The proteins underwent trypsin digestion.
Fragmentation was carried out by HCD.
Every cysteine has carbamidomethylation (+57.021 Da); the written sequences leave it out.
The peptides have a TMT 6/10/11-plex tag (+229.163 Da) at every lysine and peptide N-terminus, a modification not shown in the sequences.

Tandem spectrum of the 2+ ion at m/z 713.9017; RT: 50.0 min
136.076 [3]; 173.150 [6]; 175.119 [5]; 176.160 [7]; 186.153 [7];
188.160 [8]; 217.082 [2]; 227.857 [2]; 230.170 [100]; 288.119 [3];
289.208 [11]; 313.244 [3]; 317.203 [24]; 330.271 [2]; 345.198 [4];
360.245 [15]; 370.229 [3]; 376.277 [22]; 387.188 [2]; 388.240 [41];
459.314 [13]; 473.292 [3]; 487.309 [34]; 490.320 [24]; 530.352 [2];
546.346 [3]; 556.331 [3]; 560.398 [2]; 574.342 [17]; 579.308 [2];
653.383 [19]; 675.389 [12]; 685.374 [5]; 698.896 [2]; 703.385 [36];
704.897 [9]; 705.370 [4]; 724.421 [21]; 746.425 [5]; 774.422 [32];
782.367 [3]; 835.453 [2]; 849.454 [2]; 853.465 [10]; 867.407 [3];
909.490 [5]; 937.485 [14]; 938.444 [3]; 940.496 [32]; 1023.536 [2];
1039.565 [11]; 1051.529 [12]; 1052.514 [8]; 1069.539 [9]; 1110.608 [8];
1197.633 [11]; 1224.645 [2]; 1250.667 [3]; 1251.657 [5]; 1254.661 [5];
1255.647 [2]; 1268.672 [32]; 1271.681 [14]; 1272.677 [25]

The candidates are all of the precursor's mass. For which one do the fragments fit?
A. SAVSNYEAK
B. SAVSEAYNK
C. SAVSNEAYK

Answer: B

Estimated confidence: confident, 99%
Interpreted peaks:
- y1, 376.277
- y2, 490.320
- y3, 653.383
- y4, 724.421
- y5, 853.465
- y6, 940.496
- y7, 1039.565
- y8, 1110.608
- b1, 317.203
- b2, 388.240
- b3, 487.309
- b4, 574.342
- b5, 703.385
- b6, 774.422
- b7, 937.485
- b8, 1051.529
- y2-NH3, 473.292
- y5-H2O, 835.453
- b2-H2O, 370.229
- b4-H2O, 556.331
- b5-H2O, 685.374
- a1, 289.208
- a2, 360.245
- a3, 459.314
- a4, 546.346
- a5, 675.389
- a6, 746.425
- a7, 909.490
- a8, 1023.536
- parent-H2O++, 704.897
- internal-SE, 217.082
- internal-SEA, 288.119
- internal-AVSE, 387.188
- immonium Y, 136.076
- tag ion, 230.170